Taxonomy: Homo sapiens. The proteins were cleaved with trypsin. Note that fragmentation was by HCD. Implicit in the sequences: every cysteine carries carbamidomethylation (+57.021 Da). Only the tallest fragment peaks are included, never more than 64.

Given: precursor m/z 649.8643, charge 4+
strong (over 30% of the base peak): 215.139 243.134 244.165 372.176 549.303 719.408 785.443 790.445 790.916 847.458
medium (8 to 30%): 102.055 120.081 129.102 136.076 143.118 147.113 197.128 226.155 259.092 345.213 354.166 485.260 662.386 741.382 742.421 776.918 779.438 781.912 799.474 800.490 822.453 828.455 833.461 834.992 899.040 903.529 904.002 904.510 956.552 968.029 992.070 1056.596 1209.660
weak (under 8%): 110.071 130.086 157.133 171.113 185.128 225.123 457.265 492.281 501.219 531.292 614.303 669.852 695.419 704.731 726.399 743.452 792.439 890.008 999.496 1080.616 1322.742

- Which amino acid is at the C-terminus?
  K, lysine.

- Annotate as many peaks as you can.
  147.11 y1 +K; 244.17 y2 +P; 345.21 y3 +T; 492.28 y4 +F; 549.30 y5 +G; 662.39 y6 +L; 719.41 y7 +G; 790.45 y8 +A; 903.53 y9 +L; 799.47 y16 2+; 834.99 y17 2+ +A; 899.04 y18 2+ +K; 956.55 y19 2+ +D; 992.07 y20 2+ +A; 1056.60 y21 2+ +E; 704.73 y21 3+; 742.42 y22 3+ +I; 785.44 y23 3+ +E; 828.46 y24 3+ +E; 243.13 b2 +LE; 372.18 b3 +E; 485.26 b4 +I; 614.30 b5 +E; 999.50 b9; 741.38 b14 2+; 790.92 b15 2+ +V; 847.46 b16 2+ +I; 904.00 b17 2+ +L; 968.03 b19 2+ +AG; 129.10 y1-H2O; 130.09 y1-NH3; 226.16 y2-H2O; 531.29 y5-H2O; 225.12 b2-H2O; 354.17 b3-H2O; 781.91 b15-H2O 2+; 215.14 a2; 457.27 a4; 143.12 int(GL-CO); 157.13 int(LA-CO); 171.11 int(GL); 185.13 int(LA); 259.09 int(EE); 501.22 int(EEIE); 102.06 imm(E); 120.08 imm(F); 904.51 b17 2+ iso1

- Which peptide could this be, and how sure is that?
  LEEIEADKAPARASVILAGLGFTPK - confident